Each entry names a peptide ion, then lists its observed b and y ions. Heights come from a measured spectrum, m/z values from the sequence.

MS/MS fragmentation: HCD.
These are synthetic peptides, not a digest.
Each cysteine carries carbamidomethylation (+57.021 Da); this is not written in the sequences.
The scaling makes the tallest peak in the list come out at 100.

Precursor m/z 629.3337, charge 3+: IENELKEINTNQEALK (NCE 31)
1159.595		44 (y10)
1030.553		44 (y9)
969.525		5 (b8)
917.469		100 (y8)
886.955		19 (y15 2+)
856.441		31 (b7)
822.434		20 (y14 2+)
803.426		64 (y7)
765.412		6 (y13 2+)
727.398		14 (b6)
702.378		54 (y6)
644.349		4 (y11 2+)
599.304		5 (b5)
588.335		17 (y5)
485.266		51 (b8 2+)
460.277		18 (y4)
357.177		4 (b3)
331.234		21 (y3)
260.197		20 (y2)
243.134		90 (b2)
147.113		28 (y1)

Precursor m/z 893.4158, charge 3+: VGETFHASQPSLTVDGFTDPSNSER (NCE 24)
1626.776		2 (b16)
1569.754		3 (b15)
1537.713		1 (y14)
1454.727		5 (b14)
1424.629		11 (y13)
1355.659		7 (b13)
1323.581		14 (y12)
1254.611		12 (b12)
1224.513		66 (y11)
1141.527		7 (b11)
1109.486		40 (y10)
1054.495		2 (b10)
1052.464		17 (y9)
995.463		6 (b19 2+)
957.442		55 (b9)
937.950		6 (b18 2+)
905.396		63 (y8)
887.426		23 (b17 2+)
861.402		15 (y16 2+)
829.384		8 (b8)
813.892		15 (b16 2+)
804.348		40 (y7)
785.381		10 (b15 2+)
769.360		2 (y14 2+)
742.352		5 (b7)
727.867		5 (b14 2+)
712.818		4 (y13 2+)
689.321		100 (y6)
678.333		30 (b13 2+)
671.315		5 (b6)
662.294		5 (y12 2+)
627.809		9 (b12 2+)
612.760		2 (y11 2+)
592.269		3 (y5)
571.267		10 (b11 2+)
555.247		2 (y10 2+)
527.751		2 (b10 2+)
526.736		4 (y9 2+)
505.237		4 (y4)
479.225		3 (b9 2+)
453.202		2 (y8 2+)
402.678		2 (y7 2+)
391.194		7 (y3)
345.164		8 (y6 2+)
304.162		2 (y2)
286.140		2 (b3)
175.119		4 (y1)
157.097		2 (b2)

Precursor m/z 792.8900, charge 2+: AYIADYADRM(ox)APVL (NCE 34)
1350.672		7 (y12)
1257.557		22 (b11)
1237.588		28 (y11)
1186.520		5 (b10)
1166.551		25 (y10)
1051.524		16 (y9)
1039.484		7 (b9)
888.461		15 (y8)
817.424		8 (y7)
702.397		6 (y6)
697.319		3 (b6)
593.763		3 (b10 2+)
534.256		4 (b5)
419.229		5 (b4)
399.260		4 (y4)
348.192		30 (b3)
328.223		26 (y3)
235.108		100 (b2)
231.170		4 (y2)
132.102		3 (y1)

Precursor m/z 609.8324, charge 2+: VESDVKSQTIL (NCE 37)
1119.589		2 (y10)
990.547		14 (y9)
974.479		23 (b9)
903.515		2 (y8)
873.431		9 (b8)
788.488		8 (y7)
745.373		9 (b7)
689.419		12 (y6)
658.341		5 (b6)
530.246		15 (b5)
437.219		2 (b8 2+)
431.177		30 (b4)
316.150		8 (b3)
245.186		14 (y2)
229.118		100 (b2)
132.102		23 (y1)

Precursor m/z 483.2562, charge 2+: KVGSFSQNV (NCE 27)
848.426		65 (b8)
738.342		3 (y7)
734.383		100 (b7)
681.320		3 (y6)
606.325		41 (b6)
594.288		3 (y5)
519.293		54 (b5)
447.220		6 (y4)
424.717		19 (b8 2+)
372.224		14 (b4)
367.695		8 (b7 2+)
360.188		5 (y3)
303.666		6 (b6 2+)
285.192		8 (b3)
232.129		58 (y2)
228.171		16 (b2)
118.086		32 (y1)

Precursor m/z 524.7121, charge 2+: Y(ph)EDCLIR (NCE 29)
805.387		18 (y6)
761.221		3 (b5)
676.345		100 (y5)
648.137		3 (b4)
561.318		30 (y4)
488.106		5 (b3)
401.287		20 (y3)
373.080		23 (b2)
288.203		31 (y2)
175.119		37 (y1)

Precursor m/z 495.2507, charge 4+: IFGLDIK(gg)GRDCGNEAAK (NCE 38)
1077.474		14 (y10)
864.352		6 (y8)
859.418		32 (y15 2+)
830.907		26 (y14 2+)
774.365		85 (y13 2+)
749.325		11 (y7)
716.852		48 (y12 2+)
660.310		69 (y11 2+)
589.294		8 (y6)
546.292		13 (b5)
539.241		95 (y10 2+)
532.273		7 (y5)
478.237		6 (y12 3+)
418.230		14 (y4)
318.181		35 (b3)
289.187		47 (y3)
261.160		40 (b2)
218.150		66 (y2)
147.113		100 (y1)

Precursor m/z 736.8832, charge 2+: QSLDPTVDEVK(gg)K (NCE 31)
1344.701		3 (y11)
1257.668		10 (y10)
1144.584		25 (y9)
1029.557		100 (y8)
932.505		10 (y7)
831.457		15 (y6)
741.378		1 (b7)
732.389		28 (y5)
617.362		9 (y4)
572.796		5 (y9 2+)
515.282		45 (y8 2+)
488.319		7 (y3)
444.209		10 (b4)
389.251		21 (y2)
329.182		8 (b3)
216.098		14 (b2)
147.113		6 (y1)

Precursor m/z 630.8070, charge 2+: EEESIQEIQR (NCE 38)
1131.564		1 (y9)
1002.521		31 (y8)
873.479		46 (y7)
786.447		31 (y6)
673.363		100 (y5)
545.304		48 (y4)
475.167		1 (b4)
416.262		34 (y3)
388.135		4 (b3)
303.178		26 (y2)
259.092		24 (b2)
175.119		36 (y1)

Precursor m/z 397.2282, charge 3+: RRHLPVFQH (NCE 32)
906.542		6 (b7)
759.474		3 (b6)
627.325		7 (y5)
563.352		3 (b4)
530.272		3 (y4)
517.804		38 (b8 2+)
453.775		44 (b7 2+)
450.268		2 (b3)
431.204		6 (y3)
380.240		40 (b6 2+)
330.706		10 (b5 2+)
314.166		6 (y5 2+)
313.210		6 (b2)
284.135		2 (y2)
282.180		8 (b4 2+)
225.638		8 (b3 2+)
157.108		2 (b2 2+)
156.077		100 (y1)

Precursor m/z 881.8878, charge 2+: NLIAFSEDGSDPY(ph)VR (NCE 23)
1535.641		13 (y13)
1422.557		100 (y12)
1351.520		68 (y11)
1204.452		70 (y10)
1117.420		12 (y9)
988.377		26 (y8)
873.350		99 (y7)
768.324		19 (y13 2+)
614.270		83 (y4)
559.324		20 (b5)
412.255		46 (b4)
341.218		86 (b3)
228.134		55 (b2)
175.119		11 (y1)

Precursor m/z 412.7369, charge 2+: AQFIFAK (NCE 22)
753.429		4 (y6)
625.371		100 (y5)
478.302		11 (y4)
377.218		7 (y6 2+)
365.218		13 (y3)
347.171		5 (b3)
218.150		6 (y2)
200.103		44 (b2)
147.113		3 (y1)